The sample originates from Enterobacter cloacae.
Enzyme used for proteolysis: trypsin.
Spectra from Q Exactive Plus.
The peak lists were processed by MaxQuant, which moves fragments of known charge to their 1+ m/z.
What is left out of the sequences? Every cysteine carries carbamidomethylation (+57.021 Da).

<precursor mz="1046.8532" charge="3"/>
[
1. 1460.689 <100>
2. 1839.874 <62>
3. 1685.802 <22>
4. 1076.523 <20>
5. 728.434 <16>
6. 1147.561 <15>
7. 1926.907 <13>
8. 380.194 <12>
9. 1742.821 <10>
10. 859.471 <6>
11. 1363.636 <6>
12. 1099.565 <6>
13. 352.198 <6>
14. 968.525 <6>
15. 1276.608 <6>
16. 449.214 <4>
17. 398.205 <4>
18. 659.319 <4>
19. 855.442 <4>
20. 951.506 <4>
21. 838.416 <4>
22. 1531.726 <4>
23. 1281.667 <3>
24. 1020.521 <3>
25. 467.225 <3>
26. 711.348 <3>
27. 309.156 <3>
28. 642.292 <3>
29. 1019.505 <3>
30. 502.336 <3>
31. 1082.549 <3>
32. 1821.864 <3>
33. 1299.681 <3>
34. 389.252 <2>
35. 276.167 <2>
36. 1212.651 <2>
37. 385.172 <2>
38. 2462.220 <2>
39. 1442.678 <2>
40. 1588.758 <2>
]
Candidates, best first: {"LATMQNPVLMLSPGPGAPSEAGCMPELLTR": "99%"}
Modified residues: only the fixed ones; Formula: C134H224N36O42S4; Theoretical neutral mass: 3137.5382 Da; Mass error: -0.1 ppm; Explained intensity: 93%; Backbone bonds with an ion: 21 of 29; From protein: Anthranilate phosphoribosyltransferase (trpD, A0A3R8Z0A7); Protein's organism: Enterobacter cloacae; Observed mass: 3137.538 Da
Interpreted peaks: 276.167: y2, 309.156: int(PGPG), 380.194: int(PGPGA), 385.172: int(APSE), 389.252: y3, 502.336: y4, 642.292: b6-NH3, 659.319: b6, 728.434: y6, 838.416: b8-NH3, 855.442: b8, 859.471: y7, 951.506: b9-NH3, 968.525: b9, 1019.505: y8, 1076.523: y9, 1099.565: b10, 1147.561: y10, 1212.651: b11, 1276.608: y11, 1281.667: b12-H2O, 1299.681: b12, 1363.636: y12, 1442.678: y13-H2O, 1460.689: y13, 1531.726: y14, 1588.758: y15, 1685.802: y16, 1742.821: y17, 1821.864: y18-H2O, 1839.874: y18, 1926.907: y19, 2462.220: y24-H2O